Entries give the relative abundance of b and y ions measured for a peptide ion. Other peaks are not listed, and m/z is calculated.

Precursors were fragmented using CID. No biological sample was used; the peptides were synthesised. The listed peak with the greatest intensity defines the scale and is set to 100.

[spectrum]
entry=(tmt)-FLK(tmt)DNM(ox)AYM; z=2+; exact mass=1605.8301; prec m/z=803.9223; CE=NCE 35
313.1216 : 2 <y2>
377.2386 : 9 <b1>
481.8074 : 70 <b4 2+>
490.3227 : 6 <b2>
538.8289 : 15 <b5 2+>
559.2646 : 1 <y7 2+>
612.3466 : 23 <b6 2+>
615.8066 : 34 <y8 2+>
645.2371 : 7 <y5>
647.8651 : 55 <b7 2+>
729.3968 : 100 <b8 2+>
760.2640 : 2 <y6>
847.5806 : 5 <b3>
962.6075 : 30 <b4>
1076.6505 : 3 <b5>
1117.5220 : 5 <y7>
1223.6858 : 1 <b6>
1230.6060 : 5 <y8>
1294.7230 : 1 <b7>

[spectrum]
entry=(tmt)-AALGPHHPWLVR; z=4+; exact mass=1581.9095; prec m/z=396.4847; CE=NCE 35
274.1874 : 2 <y2>
335.7054 : 100 <y5 2+>
347.8629 : 7 <y8 3+>
366.8700 : 6 <y9 3+>
372.2444 : 8 <b2>
387.2714 : 10 <y3>
388.7345 : 8 <b6 2+>
437.2504 : 1 <b10 3+>
457.2639 : 74 <b7 2+>
472.7643 : 3 <y7 2+>
485.3285 : 3 <b3>
521.2907 : 8 <y8 2+>
542.3500 : 3 <b4>
549.8014 : 7 <y9 2+>
573.3508 : 3 <y4>
670.4035 : 1 <y5>
776.4617 : 5 <b6>

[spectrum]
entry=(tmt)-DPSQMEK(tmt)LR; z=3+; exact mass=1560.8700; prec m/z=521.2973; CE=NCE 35
175.1190 : 3 <y1>
323.2341 : 4 <y3 2+>
345.1971 : 32 <b1>
453.2756 : 1 <y5 2+>
529.2819 : 2 <b3>
609.3473 : 100 <y8 2+>
637.8444 : 13 <b7 2+>
645.4609 : 1 <y3>
657.3405 : 5 <b4>
694.3864 : 11 <b8 2+>
917.4236 : 2 <b6>

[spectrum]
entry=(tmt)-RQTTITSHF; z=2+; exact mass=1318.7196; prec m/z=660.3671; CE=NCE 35
303.1452 : 19 <y2>
358.7163 : 1 <b4 2+>
386.2713 : 7 <b1>
390.1772 : 7 <y3>
415.2583 : 4 <b5 2+>
465.7821 : 5 <b6 2+>
467.7351 : 3 <y8 2+>
491.2249 : 17 <y4>
509.2982 : 31 <b7 2+>
514.3299 : 4 <b2>
577.8276 : 100 <b8 2+>
604.3090 : 6 <y5>
615.3776 : 9 <b3>
705.3566 : 4 <y6>
716.4252 : 4 <b4>
806.4043 : 2 <y7>
829.5093 : 18 <b5>
930.5570 : 17 <b6>
934.4629 : 2 <y8>
1017.5891 : 37 <b7>

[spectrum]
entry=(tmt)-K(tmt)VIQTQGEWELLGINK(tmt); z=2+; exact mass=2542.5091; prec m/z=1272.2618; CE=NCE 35
376.2757 : 14 <y1>
490.3187 : 37 <y2>
587.4281 : 60 <b1>
601.3608 : 2 <y8 2+>
603.4027 : 12 <y3>
660.4242 : 92 <y4>
671.9084 : 7 <b8 2+>
686.4965 : 40 <b2>
758.4221 : 1 <y11 2+>
764.9481 : 7 <b9 2+>
773.5082 : 45 <y5>
799.5806 : 33 <b3>
808.9459 : 2 <y12 2+>
829.4693 : 28 <b10 2+>
872.9752 : 7 <y13 2+>
886.0114 : 25 <b11 2+>
886.5923 : 57 <y6>
927.6392 : 48 <b4>
929.5172 : 5 <y14 2+>
942.5534 : 10 <b12 2+>
971.0641 : 30 <b13 2+>
979.0515 : 13 <y15 2+>
1015.6349 : 27 <y7>
1027.6062 : 17 <b14 2+>
1028.6869 : 29 <b5>
1084.6276 : 16 <b15 2+>
1156.7454 : 43 <b6>
1201.7142 : 62 <y8>
1213.7668 : 16 <b7>
1330.7568 : 10 <y9>
1342.8094 : 60 <b8>
1387.7783 : 51 <y10>
1515.8369 : 21 <y11>
1528.8888 : 28 <b9>
1616.8845 : 47 <y12>
1657.9314 : 75 <b10>
1744.9431 : 38 <y13>
1771.0154 : 57 <b11>
1858.0272 : 43 <y14>
1884.0995 : 100 <b12>
1941.1210 : 33 <b13>
1957.0956 : 32 <y15>

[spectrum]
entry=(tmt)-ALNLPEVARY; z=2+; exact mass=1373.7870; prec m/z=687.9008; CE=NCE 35
301.2073 : 24 <b1>
319.1689 : 2 <y5 2+>
338.1823 : 2 <y2>
367.6952 : 4 <y6 2+>
409.2194 : 4 <y3>
414.2914 : 23 <b2>
508.2878 : 61 <y4>
528.3343 : 55 <b3>
597.3638 : 100 <b9 2+>
637.3304 : 5 <y5>
641.4184 : 89 <b4>
734.3832 : 64 <y6>
738.4711 : 2 <b5>
847.4672 : 19 <y7>
867.5137 : 84 <b6>
961.5101 : 41 <y8>
966.5822 : 21 <b7>
1037.6193 : 14 <b8>
1074.5942 : 34 <y9>
1193.7203 : 14 <b9>

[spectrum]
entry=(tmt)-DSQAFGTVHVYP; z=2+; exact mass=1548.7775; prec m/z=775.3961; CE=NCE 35
345.1971 : 5 <b1>
460.2372 : 1 <y8 2+>
515.2612 : 3 <y4>
586.7985 : 49 <b9 2+>
631.3249 : 1 <b4>
636.3327 : 53 <b10 2+>
717.8644 : 100 <b11 2+>
936.4624 : 2 <b7>
1035.5309 : 10 <b8>
1172.5897 : 1 <b9>
1271.6582 : 1 <b10>

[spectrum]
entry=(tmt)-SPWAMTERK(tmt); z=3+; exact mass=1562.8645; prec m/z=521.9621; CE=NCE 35
188.6415 : 3 <y1 2+>
266.6920 : 26 <y2 2+>
317.2022 : 21 <b1>
331.2133 : 3 <y3 2+>
376.2757 : 26 <y1>
381.7372 : 5 <y4 2+>
447.2574 : 4 <y5 2+>
482.7760 : 7 <y6 2+>
532.3768 : 2 <y2>
575.8157 : 4 <y7 2+>
594.8053 : 14 <b8 2+>
600.3343 : 9 <b3>
624.3420 : 100 <y8 2+>
671.3714 : 36 <b4>
802.4119 : 14 <b5>
893.5076 : 2 <y5>
903.4596 : 3 <b6>
964.5447 : 1 <y6>
1032.5022 : 8 <b7>

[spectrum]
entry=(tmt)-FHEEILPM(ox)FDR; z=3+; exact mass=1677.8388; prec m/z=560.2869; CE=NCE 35
175.1190 : 1 <y1>
257.6524 : 2 <b2 2+>
322.1737 : 7 <b3 2+>
341.1549 : 18 <y5 2+>
377.2386 : 2 <b1>
386.6950 : 41 <b4 2+>
397.6969 : 7 <y6 2+>
437.2143 : 2 <y3>
443.2370 : 100 <b5 2+>
499.7791 : 23 <b6 2+>
514.2975 : 9 <b2>
548.3054 : 2 <b7 2+>
584.2497 : 3 <y4>
643.3401 : 2 <b3>
681.3025 : 70 <y5>
752.8708 : 2 <b10 2+>
772.3827 : 6 <b4>
794.3865 : 11 <y6>
885.4668 : 7 <b5>
907.4706 : 4 <y7>
998.5508 : 9 <b6>
1036.5132 : 1 <y8>

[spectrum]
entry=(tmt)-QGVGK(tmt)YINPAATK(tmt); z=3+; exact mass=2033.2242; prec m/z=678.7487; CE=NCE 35
358.2288 : 7 <b1>
358.7289 : 1 <y5 2+>
376.2757 : 7 <y1>
415.2502 : 3 <b2>
464.8026 : 8 <b5 2+>
477.3234 : 9 <y2>
514.3187 : 5 <b3>
546.3343 : 27 <b6 2+>
548.3605 : 14 <y3>
553.8240 : 1 <y8 2+>
571.3401 : 2 <b4>
602.8763 : 45 <b7 2+>
619.3976 : 6 <y4>
659.8978 : 100 <b8 2+>
708.4242 : 8 <b9 2+>
716.4504 : 37 <y5>
743.9427 : 11 <b10 2+>
760.9637 : 12 <y10 2+>
779.4613 : 11 <b11 2+>
810.4979 : 3 <y11 2+>
829.9852 : 3 <b12 2+>
830.4933 : 22 <y6>
839.0086 : 20 <y12 2+>
928.5980 : 2 <b5>
943.5774 : 3 <y7>
1106.6407 : 2 <y8>
1204.7454 : 2 <b7>
1318.7883 : 2 <b8>

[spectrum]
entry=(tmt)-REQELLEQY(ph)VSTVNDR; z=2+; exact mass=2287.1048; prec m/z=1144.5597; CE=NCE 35
386.2713 : 11 <b1>
404.1888 : 4 <y3>
503.2572 : 3 <y4>
515.3139 : 8 <b2>
604.3049 : 4 <y5>
628.3458 : 2 <b8 2+>
643.3725 : 7 <b3>
645.7717 : 1 <y10 2+>
691.3369 : 9 <y6>
702.3138 : 2 <y11 2+>
749.8607 : 2 <b9 2+>
758.8558 : 3 <y12 2+>
772.4151 : 19 <b4>
790.4053 : 6 <y7>
799.3948 : 2 <b10 2+>
823.3771 : 3 <y13 2+>
842.9109 : 5 <b11 2+>
885.4991 : 11 <b5>
887.4064 : 3 <y14 2+>
893.4347 : 3 <b12 2+>
942.9689 : 5 <b13 2+>
951.9277 : 3 <y15 2+>
998.5832 : 18 <b6>
999.9904 : 14 <b14 2+>
1033.4351 : 8 <y8>
1057.5039 : 13 <b15 2+>
1127.6259 : 100 <b7>
1161.4937 : 3 <y9>
1255.6843 : 8 <b8>
1290.5361 : 4 <y10>
1403.6202 : 8 <y11>
1498.7140 : 3 <b9>
1516.7043 : 7 <y12>
1597.7825 : 4 <b10>
1645.7469 : 2 <y13>
1785.8622 : 1 <b12>
1884.9305 : 7 <b13>
1902.8480 : 4 <y15>
1998.9735 : 4 <b14>

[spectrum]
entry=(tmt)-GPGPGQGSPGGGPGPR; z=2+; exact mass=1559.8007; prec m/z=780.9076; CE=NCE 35
272.1717 : 1 <y2>
287.1917 : 23 <b1>
329.1932 : 3 <y3>
384.2444 : 3 <b2>
391.2012 : 2 <y9 2+>
426.2459 : 11 <y4>
441.2659 : 28 <b3>
483.2674 : 8 <y5>
538.3187 : 3 <b4>
540.2889 : 7 <y6>
560.7783 : 22 <y13 2+>
589.2891 : 7 <y14 2+>
595.3401 : 12 <b5>
597.3104 : 7 <y7>
637.8154 : 100 <y15 2+>
694.3631 : 69 <y8>
723.3987 : 42 <b6>
838.4166 : 50 <y10>
867.4522 : 62 <b8>
964.5049 : 1 <b9>
966.4752 : 9 <y11>
1021.5264 : 7 <b10>
1023.4966 : 8 <y12>
1078.5479 : 15 <b11>
1120.5494 : 35 <y13>
1135.5693 : 31 <b12>
1177.5708 : 13 <y14>
1274.6237 : 56 <y15>
1289.6436 : 10 <b14>
1386.6963 : 8 <b15>

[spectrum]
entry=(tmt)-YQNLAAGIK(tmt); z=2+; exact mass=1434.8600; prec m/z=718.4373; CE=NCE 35
376.2757 : 74 <y1>
393.2336 : 38 <b1>
489.3598 : 20 <y2>
521.2921 : 36 <b2>
522.3242 : 9 <y8 2+>
546.3813 : 85 <y3>
617.4184 : 78 <y4>
635.3350 : 62 <b3>
688.4555 : 100 <y5>
748.4191 : 63 <b4>
801.5396 : 29 <y6>
819.4562 : 81 <b5>
890.4933 : 61 <b6>
915.5825 : 40 <y7>
947.5148 : 52 <b7>
1043.6411 : 50 <y8>
1060.5989 : 45 <b8>

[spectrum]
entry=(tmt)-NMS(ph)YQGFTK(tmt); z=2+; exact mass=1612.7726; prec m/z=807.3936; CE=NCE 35
341.2103 : 1 <y4 2+>
344.2131 : 25 <b1>
376.2757 : 48 <y1>
475.2536 : 32 <b2>
477.3234 : 25 <y2>
486.7712 : 6 <y6 2+>
624.3918 : 16 <y3>
635.7906 : 5 <y8 2+>
642.2520 : 7 <b3>
681.4133 : 50 <y4>
809.4719 : 1 <y5>
933.3739 : 21 <b5>
972.5352 : 100 <y6>
990.3953 : 7 <b6>
1137.4637 : 17 <b7>
1139.5336 : 13 <y7>
1238.5115 : 5 <b8>
1270.5741 : 6 <y8>